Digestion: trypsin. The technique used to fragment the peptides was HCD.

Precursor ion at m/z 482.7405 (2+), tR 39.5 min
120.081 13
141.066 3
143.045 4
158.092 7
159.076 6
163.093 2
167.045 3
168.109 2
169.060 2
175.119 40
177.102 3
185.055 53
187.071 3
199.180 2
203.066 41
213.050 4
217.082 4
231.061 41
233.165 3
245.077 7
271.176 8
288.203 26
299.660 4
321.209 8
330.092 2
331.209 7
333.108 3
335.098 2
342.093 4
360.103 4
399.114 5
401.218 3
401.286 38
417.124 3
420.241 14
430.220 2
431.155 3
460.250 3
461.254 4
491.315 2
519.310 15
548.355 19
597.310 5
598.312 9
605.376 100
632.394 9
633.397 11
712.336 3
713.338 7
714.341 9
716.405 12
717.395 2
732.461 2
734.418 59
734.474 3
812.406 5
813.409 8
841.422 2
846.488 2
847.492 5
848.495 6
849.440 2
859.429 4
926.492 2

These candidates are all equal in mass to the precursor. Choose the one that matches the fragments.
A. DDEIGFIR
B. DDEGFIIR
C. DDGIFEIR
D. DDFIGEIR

Option B: DDEGFIIR. Matched b and y ions stand at 7 for A, 10 for B, 5 for C and 5 for D.

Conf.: 99%
Ion assignments: 605.376 y5, 734.418 y6, 231.061 b2, 203.066 a2, 175.119 y1, 401.286 y3, 288.203 y2, 548.355 y4, 120.081 Imm-F, 716.405 y6-H2O, 271.176 y2-NH3, 158.092 y1-NH3, 245.077 internal-DE, 159.076 internal-EG-CO, 399.114 b4-H2O, 213.050 b2-H2O, 217.082 internal-DE-CO, 360.103 b3, 342.093 b3-H2O, 187.071 internal-EG, 417.124 b4, 849.440 y7, 169.060 internal-EG-H2O, 717.395 y6-NH3